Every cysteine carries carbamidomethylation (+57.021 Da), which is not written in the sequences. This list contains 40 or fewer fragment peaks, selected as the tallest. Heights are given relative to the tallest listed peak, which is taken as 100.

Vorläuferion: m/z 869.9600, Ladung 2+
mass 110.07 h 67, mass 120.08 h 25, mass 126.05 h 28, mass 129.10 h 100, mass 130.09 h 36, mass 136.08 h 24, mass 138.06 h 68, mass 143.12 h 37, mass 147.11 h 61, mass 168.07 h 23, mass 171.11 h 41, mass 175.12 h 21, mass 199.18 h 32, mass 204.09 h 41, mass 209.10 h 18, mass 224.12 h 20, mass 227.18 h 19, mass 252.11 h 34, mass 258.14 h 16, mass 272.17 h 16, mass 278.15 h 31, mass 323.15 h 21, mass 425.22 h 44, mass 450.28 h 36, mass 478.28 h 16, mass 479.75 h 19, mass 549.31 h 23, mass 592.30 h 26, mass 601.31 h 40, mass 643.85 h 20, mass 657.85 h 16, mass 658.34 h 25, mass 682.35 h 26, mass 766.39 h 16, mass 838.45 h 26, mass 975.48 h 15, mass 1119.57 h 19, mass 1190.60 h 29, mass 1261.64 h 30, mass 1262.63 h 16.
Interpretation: IINHAAGSHGVSGIFMK
Confidence in the match: very strong
Modified residues: none; Chemical formula: C77H123N23O21S; Precursor mass error: +4.0 ppm; Bond coverage: 11 of 16; From protein: Endoplasmic reticulum-Golgi intermediate compartment protein 2 (ERGIC2, Q96RQ1); Organism: Homo sapiens; Neutral mass: 1737.905 Da
Fragment ions:
imm H: 110.07
imm F: 120.08
y1-H2O: 129.10
y1-NH3: 130.09
internal GI-CO: 143.12
y1: 147.11
internal GI: 171.11
a2: 199.18
internal HA: 209.10
internal NH-CO: 224.12
b2: 227.18
internal NH: 252.11
internal SGI: 258.14
y2: 278.15
internal NHA: 323.15
y3: 425.22
a4: 450.28
b4: 478.28
b10^2: 479.75
b5: 549.31
b13-H2O^2: 592.30
b13^2: 601.31
b14^2: 657.85
y6: 682.35
y8: 838.45
y11: 1119.57
y12: 1190.60
y13: 1261.64

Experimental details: organism=Homo sapiens. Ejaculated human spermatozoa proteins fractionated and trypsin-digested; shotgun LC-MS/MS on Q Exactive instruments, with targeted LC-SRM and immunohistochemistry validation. Sample conditions: material: ejaculated spermatozoa. The digestion used trypsin. Acquired with HCD fragmentation.